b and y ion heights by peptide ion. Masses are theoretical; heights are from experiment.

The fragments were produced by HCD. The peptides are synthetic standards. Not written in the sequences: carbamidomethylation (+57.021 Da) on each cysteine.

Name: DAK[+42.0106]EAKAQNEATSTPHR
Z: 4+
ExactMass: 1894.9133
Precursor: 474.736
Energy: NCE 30
mz_values: [175.119, 187.071, 205.119, 255.643, 300.151, 312.178, 349.683, 357.177, 409.231, 486.219, 496.571, 499.749, 510.278, 564.270, 597.310, 606.292, 698.358, 705.858, 756.389, 769.395, 898.438]
intensity_values: [17, 19, 27, 2, 10, 10, 11, 43, 100, 3, 2, 3, 25, 7, 48, 3, 50, 3, 3, 21, 3]
annotation: ["y(1)", "b(2)", "y(3)++", "y(4)++", "y(8)+++", "y(2)", "y(6)++", "b(3)", "y(3)", "b(4)", "b(14)+++", "b(9)++", "y(4)", "b(10)++", "y(5)", "y(11)++", "y(6)", "y(13)++", "b(7)", "y(7)", "y(8)"]

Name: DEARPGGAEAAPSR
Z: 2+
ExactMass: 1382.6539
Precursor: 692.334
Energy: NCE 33
mz_values: [175.119, 456.730, 472.215, 501.278, 570.299, 634.821, 883.390, 912.453, 1025.465]
intensity_values: [10, 10, 20, 20, 100, 80, 10, 50, 20]
annotation: ["y(1)", "y(10)++", "b(4)", "y(5)", "y(12)++", "y(13)++", "b(9)", "y(10)", "b(11)"]

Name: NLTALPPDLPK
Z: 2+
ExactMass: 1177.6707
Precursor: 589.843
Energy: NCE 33
mz_values: [147.113, 228.134, 244.166, 329.182, 333.695, 357.250, 400.219, 472.277, 513.303, 569.329, 666.382, 779.466, 850.503, 951.551]
intensity_values: [3, 24, 11, 8, 3, 6, 5, 2, 3, 6, 100, 14, 13, 26]
annotation: ["y(1)", "b(2)", "y(2)", "b(3)", "y(6)++", "y(3)", "b(4)", "y(4)", "b(5)", "y(5)", "y(6)", "y(7)", "y(8)", "y(9)"]

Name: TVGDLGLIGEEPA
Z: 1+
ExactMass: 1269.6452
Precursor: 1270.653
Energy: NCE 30
mz_values: [187.108, 201.123, 316.150, 373.172, 486.256, 543.277, 615.298, 656.361, 769.445, 826.467, 955.509, 1084.552]
intensity_values: [56, 12, 8, 36, 20, 44, 30, 100, 41, 6, 12, 11]
annotation: ["y(2)", "b(2)", "y(3)", "b(4)", "b(5)", "b(6)", "y(6)", "b(7)", "b(8)", "b(9)", "b(10)", "b(11)"]

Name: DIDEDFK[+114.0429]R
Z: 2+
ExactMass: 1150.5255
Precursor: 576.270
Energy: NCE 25
mz_values: [175.119, 229.118, 344.145, 404.701, 417.257, 462.215, 473.188, 518.757, 564.325, 588.215, 679.352, 808.395, 923.422, 977.421]
intensity_values: [7, 26, 15, 2, 6, 23, 3, 6, 14, 4, 26, 24, 100, 3]
annotation: ["y(1)", "b(2)", "b(3)", "y(5)++", "y(2)", "y(6)++", "b(4)", "y(7)++", "y(3)", "b(5)", "y(4)", "y(5)", "y(6)", "b(7)"]

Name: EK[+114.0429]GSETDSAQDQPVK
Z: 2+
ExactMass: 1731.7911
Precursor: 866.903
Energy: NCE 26
mz_values: [147.113, 343.234, 372.188, 429.209, 471.293, 586.320, 714.378, 746.332, 785.415, 802.382, 861.358, 872.447, 987.474, 1088.522, 1217.564, 1262.513, 1304.596, 1361.618, 1390.572]
intensity_values: [13, 63, 44, 23, 25, 16, 17, 11, 21, 18, 18, 36, 25, 50, 26, 18, 23, 100, 27]
annotation: ["y(1)", "y(3)", "b(2)", "b(3)", "y(4)", "y(5)", "y(6)", "b(6)", "y(7)", "y(14)++", "b(7)", "y(8)", "y(9)", "y(10)", "y(11)", "b(11)", "y(12)", "y(13)", "b(12)"]

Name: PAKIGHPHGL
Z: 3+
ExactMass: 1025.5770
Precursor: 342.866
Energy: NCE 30
mz_values: [132.102, 169.097, 189.123, 280.651, 297.192, 302.682, 309.161, 326.182, 365.703, 410.276, 419.738, 423.235, 429.751, 448.248, 465.269, 560.294, 604.357, 617.315, 730.399]
intensity_values: [35, 24, 33, 15, 11, 14, 8, 54, 14, 7, 6, 100, 19, 17, 40, 5, 30, 55, 61]
annotation: ["y(1)", "b(2)", "y(2)", "y(5)++", "b(3)", "b(6)++", "y(6)++", "y(3)", "y(7)++", "b(4)", "b(8)++", "y(4)", "y(8)++", "b(9)++", "y(9)++", "y(5)", "b(6)", "y(6)", "y(7)"]

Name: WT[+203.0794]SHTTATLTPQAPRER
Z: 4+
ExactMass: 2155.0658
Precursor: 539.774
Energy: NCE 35
mz_values: [175.119, 427.236, 477.759, 526.950, 534.301, 555.960, 557.315, 584.825, 620.344, 628.353, 670.868, 721.392, 789.921, 833.437, 853.464, 954.512]
intensity_values: [16, 31, 15, 19, 11, 11, 6, 28, 37, 5, 80, 100, 18, 38, 22, 6]
annotation: ["y(1)", "y(7)++", "y(8)++", "y(14)+++", "y(9)++", "y(15)+++", "y(4)", "y(10)++", "y(11)++", "y(5)", "y(12)++", "y(13)++", "y(14)++", "y(15)++", "y(7)", "y(8)"]

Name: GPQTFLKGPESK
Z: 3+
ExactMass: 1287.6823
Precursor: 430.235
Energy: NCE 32
mz_values: [147.113, 155.081, 230.624, 234.145, 259.134, 283.140, 323.182, 363.187, 379.724, 384.188, 386.721, 453.258, 460.240, 503.782, 517.262, 528.280, 531.256, 567.811, 616.338, 645.357, 758.441, 905.509, 1006.557]
intensity_values: [17, 43, 6, 61, 5, 6, 10, 5, 7, 3, 1, 11, 20, 21, 100, 1, 2, 10, 3, 46, 25, 13, 3]
annotation: ["y(1)", "b(2)", "y(4)++", "y(2)", "y(5)++", "b(3)", "y(6)++", "y(3)", "y(7)++", "b(4)", "b(7)++", "y(8)++", "y(4)", "y(9)++", "y(5)", "b(10)++", "b(5)", "y(10)++", "y(11)++", "y(6)", "y(7)", "y(8)", "y(9)"]

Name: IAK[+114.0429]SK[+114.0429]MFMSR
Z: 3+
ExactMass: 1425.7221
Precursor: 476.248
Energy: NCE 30
mz_values: [175.119, 185.128, 262.151, 270.634, 336.154, 378.722, 393.191, 427.266, 457.223, 500.739, 514.298, 540.260, 583.296, 621.808, 657.326, 671.300, 756.436, 887.477, 913.438, 1000.470]
intensity_values: [12, 20, 22, 3, 1, 2, 48, 17, 8, 9, 4, 100, 1, 41, 47, 79, 3, 3, 13, 33]
annotation: ["y(1)", "b(2)", "y(2)", "y(4)++", "y(5)++", "b(5)++", "y(3)", "b(3)", "y(6)++", "y(7)++", "b(4)", "y(4)", "b(8)++", "y(8)++", "y(9)++", "y(5)", "b(5)", "b(6)", "y(6)", "y(7)"]

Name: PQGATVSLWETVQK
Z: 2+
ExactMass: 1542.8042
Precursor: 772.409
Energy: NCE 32
mz_values: [147.113, 226.119, 275.171, 283.140, 354.177, 374.240, 455.225, 475.287, 554.293, 604.330, 641.325, 723.883, 754.409, 790.409, 903.493, 940.489, 990.525, 1069.531, 1089.594, 1170.579, 1190.642, 1261.679, 1269.647, 1318.700, 1446.759]
intensity_values: [14, 100, 30, 48, 46, 18, 13, 42, 14, 29, 6, 1, 14, 39, 18, 5, 68, 5, 22, 4, 35, 12, 1, 76, 7]
annotation: ["y(1)", "b(2)", "y(2)", "b(3)", "b(4)", "y(3)", "b(5)", "y(4)", "b(6)", "y(5)", "b(7)", "y(13)++", "b(8)", "y(6)", "y(7)", "b(9)", "y(8)", "b(10)", "y(9)", "b(11)", "y(10)", "y(11)", "b(12)", "y(12)", "y(13)"]